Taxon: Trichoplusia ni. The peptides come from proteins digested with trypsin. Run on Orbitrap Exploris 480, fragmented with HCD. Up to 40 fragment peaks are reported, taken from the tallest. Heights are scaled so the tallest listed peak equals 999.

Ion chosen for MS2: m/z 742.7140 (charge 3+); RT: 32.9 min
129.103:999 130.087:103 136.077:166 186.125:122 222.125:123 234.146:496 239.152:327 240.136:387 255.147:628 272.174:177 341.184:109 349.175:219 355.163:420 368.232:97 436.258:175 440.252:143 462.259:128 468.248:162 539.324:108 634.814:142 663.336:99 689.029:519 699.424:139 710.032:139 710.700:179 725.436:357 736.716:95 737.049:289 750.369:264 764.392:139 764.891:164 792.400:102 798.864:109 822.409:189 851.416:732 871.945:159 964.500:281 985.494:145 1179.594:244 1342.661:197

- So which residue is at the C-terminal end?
  The residue is lysine (K).

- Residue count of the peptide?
  Number of residues: 20.

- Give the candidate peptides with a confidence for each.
  QKDIVDGKYSQLTSSNLDSK
Match confidence: 0.99

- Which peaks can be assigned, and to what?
  y1-H2O 129.10 | y1-NH3 130.09 | imm(Y) 136.08 | internal GK 186.13 | y2 234.15 | b2-H2O 239.15 | b2-NH3 240.14 | b6-H2O²⁺ 341.18 | y3 349.18 | b3-NH3 355.16 | y4 462.26 | b4-NH3 468.25 | y6 663.34 | parent-H2O³⁺ 736.72 | parent-NH3³⁺ 737.05 | y7 750.37 | y14²⁺ 764.39 | y14²⁺ M+1 764.89 | y8 851.42 | y9 964.50 | y18²⁺ 985.49 | y11 1179.59 | y12 1342.66